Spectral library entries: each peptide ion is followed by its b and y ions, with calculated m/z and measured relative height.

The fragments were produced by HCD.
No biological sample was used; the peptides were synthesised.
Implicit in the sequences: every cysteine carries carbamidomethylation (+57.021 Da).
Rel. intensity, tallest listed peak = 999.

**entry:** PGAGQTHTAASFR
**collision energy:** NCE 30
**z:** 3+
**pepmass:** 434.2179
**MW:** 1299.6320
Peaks
(155.081, 251) b2 / (175.119, 161) y1 / (226.119, 97) b3 / (283.140, 43) b4 / (322.187, 26) y2 / (325.156, 111) b7^2
(375.680, 76) b8^2 / (395.204, 149) y7^2 / (409.219, 122) y3 / (411.199, 75) b5 / (445.728, 68) y8^2 / (480.257, 221) y4
(490.233, 20) b11^2 / (509.757, 28) y9^2 / (538.268, 215) y10^2 / (551.294, 423) y5 / (573.786, 214) y11^2 / (602.297, 999) y12^2
(649.305, 38) b7 / (652.341, 595) y6 / (789.400, 216) y7 / (890.448, 141) y8

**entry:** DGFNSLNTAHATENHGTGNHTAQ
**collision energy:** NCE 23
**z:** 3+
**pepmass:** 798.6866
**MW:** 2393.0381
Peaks
(147.076, 381) y1 / (173.056, 39) b2 / (218.114, 258) y2 / (320.124, 214) b3 / (434.167, 177) b4 / (456.220, 53) y4
(461.710, 90) y9^2 / (518.731, 130) y10^2 / (521.199, 173) b5 / (627.284, 86) y6 / (633.777, 126) y12^2 / (634.283, 197) b6
(669.295, 240) y13^2 / (728.332, 80) y7 / (737.825, 332) y14^2 / (773.343, 311) y15^2 / (785.354, 285) y8 / (805.353, 182) b15^2
(823.867, 382) y16^2 / (833.864, 144) b16^2 / (880.888, 999) y17^2 / (937.430, 683) y18^2 / (969.920, 87) b19^2 / (980.946, 834) y19^2
(1037.968, 679) y20^2 / (1038.449, 759) b20^2 / (1088.973, 182) b21^2 / (1111.502, 79) y21^2 / (1124.492, 219) b22^2

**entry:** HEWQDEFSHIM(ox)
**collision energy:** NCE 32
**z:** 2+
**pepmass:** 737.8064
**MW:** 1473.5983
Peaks
(166.053, 178) y1 / (267.109, 999) b2 / (279.137, 278) y2 / (416.196, 194) y3 / (453.188, 144) b3 / (503.228, 155) y4
(581.247, 79) b4 / (598.741, 363) b9^2 / (650.297, 70) y5 / (655.283, 78) b10^2 / (696.274, 117) b5 / (779.339, 60) y6
(825.316, 118) b6 / (894.366, 132) y7 / (972.385, 145) b7 / (1022.425, 75) y8 / (1059.417, 407) b8 / (1196.476, 82) b9
(1208.504, 332) y9 / (1337.547, 114) y10

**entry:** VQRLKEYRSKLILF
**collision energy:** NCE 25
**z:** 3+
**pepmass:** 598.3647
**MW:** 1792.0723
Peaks
(166.086, 393) y1 / (279.170, 474) y2 / (313.211, 15) b5^2 / (377.732, 23) b6^2 / (384.235, 15) b3 / (497.319, 15) b4
(520.319, 550) y8^2 / (537.314, 46) b8^2 / (625.414, 24) b5 / (644.878, 62) b10^2 / (701.420, 227) b11^2 / (705.429, 28) y11^2
(754.457, 230) b6 / (757.962, 999) b12^2 / (814.504, 367) b13^2

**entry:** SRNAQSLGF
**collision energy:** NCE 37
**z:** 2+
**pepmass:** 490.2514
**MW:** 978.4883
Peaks
(166.086, 999) y1 / (223.108, 565) y2 / (244.140, 36) b2 / (279.143, 44) b5^2 / (322.659, 36) b6^2 / (358.183, 61) b3
(429.220, 173) b4 / (557.279, 292) b5 / (644.311, 643) b6 / (757.395, 201) b7 / (814.417, 259) b8

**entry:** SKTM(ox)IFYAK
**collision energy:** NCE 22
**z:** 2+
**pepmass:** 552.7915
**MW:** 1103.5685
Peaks
(147.113, 275) y1 / (216.134, 999) b2 / (218.150, 188) y2 / (317.182, 88) b3 / (362.689, 7) b6^2 / (381.213, 162) y3
(444.220, 16) b7^2 / (445.228, 50) y7^2 / (464.217, 45) b4 / (479.739, 15) b8^2 / (509.276, 174) y8^2 / (528.282, 178) y4
(577.301, 103) b5 / (641.366, 85) y5 / (724.370, 93) b6 / (788.401, 132) y6 / (887.433, 100) b7 / (889.449, 875) y7
(958.470, 168) b8

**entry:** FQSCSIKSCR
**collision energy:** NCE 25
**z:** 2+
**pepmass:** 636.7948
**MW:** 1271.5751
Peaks
(175.119, 55) y1 / (276.134, 513) b2 / (335.150, 39) y2 / (363.166, 79) b3 / (422.182, 283) y3 / (455.715, 69) y7^2
(499.231, 578) y8^2 / (523.197, 32) b4 / (550.277, 244) y4 / (563.261, 262) y9^2 / (610.229, 11) b5 / (663.361, 83) y5
(723.313, 40) b6 / (750.393, 183) y6 / (851.408, 30) b7 / (910.423, 208) y7 / (938.440, 21) b8 / (997.455, 999) y8
(1098.471, 27) b9 / (1125.514, 9) y9

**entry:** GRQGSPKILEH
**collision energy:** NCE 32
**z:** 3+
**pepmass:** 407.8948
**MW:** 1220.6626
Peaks
(156.077, 957) y1 / (214.130, 56) b2 / (243.625, 55) b5^2 / (256.147, 24) y4^2 / (285.119, 278) y2 / (292.151, 86) b6^2
(320.195, 18) y5^2 / (342.188, 36) b3 / (356.198, 44) b7^2 / (368.721, 108) y6^2 / (398.203, 301) y3 / (399.210, 153) b4
(412.741, 154) b8^2 / (440.748, 17) y8^2 / (469.283, 33) b9^2 / (486.242, 999) b5 / (504.777, 8) y9^2 / (511.287, 338) y4
(533.804, 48) b10^2 / (583.295, 21) b6 / (639.382, 132) y5 / (711.390, 240) b7 / (736.435, 44) y6 / (824.474, 31) b8

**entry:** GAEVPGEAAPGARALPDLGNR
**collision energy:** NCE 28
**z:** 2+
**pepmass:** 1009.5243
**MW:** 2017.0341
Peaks
(129.066, 31) b2 / (175.119, 73) y1 / (258.108, 128) b3 / (346.183, 23) y3 / (357.177, 21) b4 / (459.267, 999) y4
(618.844, 45) y12^2 / (640.294, 16) b7 / (654.363, 29) y13^2 / (671.347, 67) y6 / (689.881, 233) y14^2 / (711.331, 19) b8
(754.402, 16) y15^2 / (782.368, 35) b9 / (782.913, 12) y16^2 / (784.431, 28) y7 / (831.440, 158) y17^2 / (855.468, 37) y8
(880.974, 351) y18^2 / (936.442, 10) b11 / (945.495, 35) y19^2 / (981.014, 13) y20^2 / (1163.580, 20) b13 / (1234.617, 12) b14
(1236.681, 16) y12 / (1347.702, 38) b15 / (1559.781, 534) b17 / (1672.865, 14) b18 / (1843.930, 24) b20

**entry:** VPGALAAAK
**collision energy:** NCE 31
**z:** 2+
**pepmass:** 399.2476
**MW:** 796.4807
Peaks
(147.113, 194) y1 / (197.128, 41) b2 / (218.150, 62) y2 / (254.150, 43) b3 / (289.187, 64) y3 / (349.713, 999) y8^2
(360.224, 84) y4 / (473.308, 67) y5 / (544.345, 97) y6 / (601.367, 581) y7 / (698.420, 176) y8

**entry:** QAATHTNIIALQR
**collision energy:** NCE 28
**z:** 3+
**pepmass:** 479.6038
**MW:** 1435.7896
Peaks
(175.119, 60) y1 / (200.103, 23) b2 / (208.634, 6) y3^2 / (244.153, 13) y4^2 / (255.127, 4) b5^2 / (300.695, 28) y5^2
(303.178, 65) y2 / (362.672, 28) b7^2 / (416.262, 184) y3 / (419.214, 18) b8^2 / (464.782, 5) y8^2 / (487.299, 999) y4
(509.247, 4) b5 / (533.312, 44) y9^2 / (583.836, 24) y10^2 / (600.383, 458) y5 / (619.354, 80) y11^2 / (654.873, 72) y12^2
(713.467, 96) y6 / (724.337, 15) b7 / (827.510, 102) y7 / (837.421, 27) b8 / (928.557, 57) y8

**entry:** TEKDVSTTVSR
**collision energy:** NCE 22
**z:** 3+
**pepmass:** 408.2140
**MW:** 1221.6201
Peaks
(175.119, 129) y1 / (181.113, 83) y3^2 / (231.098, 116) b2 / (231.637, 222) y4^2 / (262.151, 408) y2 / (282.161, 226) y5^2
(330.664, 104) b6^2 / (361.219, 858) y3 / (462.267, 999) y4 / (496.772, 253) y9^2 / (563.315, 376) y5 / (573.288, 205) b5
(650.347, 145) y6 / (660.320, 269) b6

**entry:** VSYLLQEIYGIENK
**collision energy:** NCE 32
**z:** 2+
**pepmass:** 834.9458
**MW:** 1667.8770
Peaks
(147.113, 126) y1 / (187.108, 184) b2 / (261.156, 632) y2 / (350.171, 819) b3 / (390.198, 538) y3 / (418.729, 4) y7^2
(463.255, 330) b4 / (503.282, 220) y4 / (547.280, 34) y9^2 / (560.304, 999) y5 / (576.339, 137) b5 / (603.822, 14) y10^2
(660.364, 19) y11^2 / (723.367, 927) y6 / (785.412, 4) y13^2 / (833.440, 109) b7 / (836.451, 448) y7 / (946.524, 37) b8
(965.494, 507) y8 / (1093.552, 626) y9 / (1109.588, 9) b9 / (1166.609, 12) b10 / (1206.636, 672) y10 / (1319.721, 205) y11
(1482.784, 52) y12 / (1569.816, 27) y13

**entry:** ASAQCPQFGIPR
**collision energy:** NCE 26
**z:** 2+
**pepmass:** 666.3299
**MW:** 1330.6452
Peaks
(159.076, 86) b2 / (175.119, 58) y1 / (230.114, 31) b3 / (272.172, 691) y2 / (358.172, 206) b4 / (385.256, 47) y3
(407.732, 80) y7^2 / (442.277, 192) y4 / (487.747, 145) y8^2 / (518.203, 222) b5 / (551.777, 120) y9^2 / (587.295, 81) y10^2
(589.346, 117) y5 / (630.811, 31) y11^2 / (717.404, 31) y6 / (743.314, 25) b7 / (814.457, 999) y7 / (890.383, 29) b8
(947.404, 15) b9 / (974.488, 392) y8 / (1060.488, 68) b10 / (1102.546, 64) y9 / (1173.583, 18) y10